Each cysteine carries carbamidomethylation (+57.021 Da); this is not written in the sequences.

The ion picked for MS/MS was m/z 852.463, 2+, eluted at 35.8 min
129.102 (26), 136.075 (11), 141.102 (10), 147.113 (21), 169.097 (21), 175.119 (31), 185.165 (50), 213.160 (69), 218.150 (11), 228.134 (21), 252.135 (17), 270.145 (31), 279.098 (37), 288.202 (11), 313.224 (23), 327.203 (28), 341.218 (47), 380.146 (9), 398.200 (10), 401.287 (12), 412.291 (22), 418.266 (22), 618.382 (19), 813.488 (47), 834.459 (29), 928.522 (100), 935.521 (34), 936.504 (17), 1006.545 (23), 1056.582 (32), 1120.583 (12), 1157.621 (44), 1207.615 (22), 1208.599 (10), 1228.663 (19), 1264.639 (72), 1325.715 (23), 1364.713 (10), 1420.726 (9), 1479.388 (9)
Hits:
- VLAGVGSNATSESLSLAK: 0.99
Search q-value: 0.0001
Species: Helicobacter pylori
Peak labels: 129.102 (y1-H2O); 147.113 (y1); 185.165 (a2); 213.160 (b2); 218.150 (y2); 228.134 (internal AGV); 313.224 (y3-H2O); 341.218 (b4); 418.266 (y4); 618.382 (y6); 834.459 (y8); 1006.545 (y10); 1120.583 (y11); 1207.615 (y12); 1264.639 (y13); 1420.726 (y15)

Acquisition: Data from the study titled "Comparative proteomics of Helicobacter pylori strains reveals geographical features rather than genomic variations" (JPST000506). Experimental condition: organism: Helicobacter pylori. The digesting enzyme was trypsin.